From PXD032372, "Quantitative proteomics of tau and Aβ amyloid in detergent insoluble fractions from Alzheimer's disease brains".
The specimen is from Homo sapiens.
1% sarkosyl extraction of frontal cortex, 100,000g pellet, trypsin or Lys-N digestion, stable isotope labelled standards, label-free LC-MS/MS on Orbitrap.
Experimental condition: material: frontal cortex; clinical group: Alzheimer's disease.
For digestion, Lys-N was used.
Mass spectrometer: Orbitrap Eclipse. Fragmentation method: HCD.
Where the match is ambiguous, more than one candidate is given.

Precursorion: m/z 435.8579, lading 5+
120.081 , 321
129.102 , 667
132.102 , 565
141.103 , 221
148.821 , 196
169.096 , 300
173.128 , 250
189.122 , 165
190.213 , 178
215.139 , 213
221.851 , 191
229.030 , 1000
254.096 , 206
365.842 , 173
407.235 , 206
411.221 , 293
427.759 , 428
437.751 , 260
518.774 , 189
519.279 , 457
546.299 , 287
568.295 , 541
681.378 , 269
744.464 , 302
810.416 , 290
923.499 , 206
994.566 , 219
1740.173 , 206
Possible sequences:
#1 KKISSIQSIVPALEIANAHR, probability 90%
Formula: C96H167N29O28
Theoretical neutral mass: 2174.2535 Da
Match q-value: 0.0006
Protein: 60 kDa heat shock protein, mitochondrial (HSPD1, P10809)
Position in protein: 249-268
Organism: Homo sapiens
Precursor neutral mass: 2174.253 Da
Stretches of unproven order: I3-V10, P11-A12, A16-R20
Identified fragments: b2^2+ (129.102) | int. PALE (411.221) | b8-H2O^2+ (427.759) | y10^2+ (546.299) | y5 (568.295) | y6 (681.378) | y7 (810.416) | y8 (923.499)